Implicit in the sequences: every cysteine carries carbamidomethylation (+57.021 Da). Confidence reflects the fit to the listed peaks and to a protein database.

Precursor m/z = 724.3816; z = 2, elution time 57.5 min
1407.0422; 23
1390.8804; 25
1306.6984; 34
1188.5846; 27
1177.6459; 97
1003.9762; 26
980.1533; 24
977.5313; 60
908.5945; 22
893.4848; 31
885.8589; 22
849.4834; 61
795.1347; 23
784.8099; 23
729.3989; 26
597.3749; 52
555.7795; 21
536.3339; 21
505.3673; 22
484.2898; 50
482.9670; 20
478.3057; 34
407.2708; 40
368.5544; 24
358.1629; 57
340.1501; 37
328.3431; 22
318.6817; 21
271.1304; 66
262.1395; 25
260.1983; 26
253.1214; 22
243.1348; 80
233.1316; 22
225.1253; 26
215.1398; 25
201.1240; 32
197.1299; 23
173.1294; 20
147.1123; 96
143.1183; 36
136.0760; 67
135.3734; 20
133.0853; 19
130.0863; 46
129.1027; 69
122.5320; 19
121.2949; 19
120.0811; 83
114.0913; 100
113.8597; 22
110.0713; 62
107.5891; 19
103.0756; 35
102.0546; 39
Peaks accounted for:
a1	114.0913
y10	1177.6459
y1	147.1123
F immonium	120.0811
a2	243.1348
y1-H2O	129.1027
b2	271.1304
y7	849.4834
y8	977.5313
b3	358.1629
y1-NH3	130.0863
y3	407.2708
E immonium	102.0546
b3-H2O	340.1501
y11	1306.6984
y4	478.3057
int. SL	201.1240
b10	1188.5846
y2	260.1983
b2-H2O	253.1214
int. SL-CO	173.1294
ID: [+42.0106]-VESLQEEIAFLK
Chance of being right: 0.90
Modifications: acetylation on the N-terminus | Monoisotopic mass: 1446.7606 Da | Share of listed intensity explained: 55% | Source protein: Vimentin (VIM, P08670) | Protein's organism: Homo sapiens | Neutral mass: 1446.749 Da

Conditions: The sample is from Homo sapiens. The proteins were cleaved with trypsin. The peptide ions were fragmented by HCD.